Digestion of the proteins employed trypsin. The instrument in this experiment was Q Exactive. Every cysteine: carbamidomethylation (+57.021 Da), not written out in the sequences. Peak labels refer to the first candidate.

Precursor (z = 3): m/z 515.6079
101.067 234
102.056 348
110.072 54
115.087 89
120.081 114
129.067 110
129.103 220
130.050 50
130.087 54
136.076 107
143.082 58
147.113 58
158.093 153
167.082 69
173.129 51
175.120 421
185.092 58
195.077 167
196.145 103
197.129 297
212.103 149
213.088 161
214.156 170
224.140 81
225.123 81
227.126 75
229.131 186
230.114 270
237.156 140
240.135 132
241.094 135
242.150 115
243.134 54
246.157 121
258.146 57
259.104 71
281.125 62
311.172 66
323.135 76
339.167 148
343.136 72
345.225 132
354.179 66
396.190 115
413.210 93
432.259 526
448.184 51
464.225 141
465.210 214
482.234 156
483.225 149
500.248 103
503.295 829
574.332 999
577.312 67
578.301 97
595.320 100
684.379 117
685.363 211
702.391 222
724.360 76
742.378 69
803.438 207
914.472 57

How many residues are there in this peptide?
Residues: 15.

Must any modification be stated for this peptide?
No, there is none to report.

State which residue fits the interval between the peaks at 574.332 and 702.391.
Taking the difference yields 128.059, in agreement with glutamine (Q), residue mass 128.059.

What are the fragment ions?
102.056 -> E immonium | 115.087 -> AA-CO internal | 143.082 -> AA internal | 158.093 -> y1-NH3 | 175.120 -> y1 | 212.103 -> TQ-H2O internal | 214.156 -> a2 | 224.140 -> b2-H2O | 225.123 -> b2-NH3 | 229.131 -> y2-NH3 | 230.114 -> TQ internal | 240.135 -> GSI-H2O internal | 241.094 -> NGS-H2O internal | 242.150 -> b2 | 243.134 -> IE internal | 246.157 -> y2 | 258.146 -> GSI internal | 259.104 -> NGS internal | 339.167 -> b3-NH3 | 345.225 -> y3 | 396.190 -> b4-NH3 | 432.259 -> y4 | 482.234 -> b5-H2O | 483.225 -> b5-NH3 | 500.248 -> b5 | 503.295 -> y5 | 574.332 -> y6 | 684.379 -> y7-H2O | 685.363 -> y7-NH3 | 702.391 -> y7 | 724.360 -> b7-H2O | 742.378 -> b7 | 803.438 -> y8 | 914.472 -> y9-H2O

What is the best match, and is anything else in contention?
{"QLNGSIETQAASVAR": "secure"}

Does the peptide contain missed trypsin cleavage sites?
No site was missed.

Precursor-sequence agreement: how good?
The calculated m/z comes out at 515.6058, for an error of +4.2 ppm.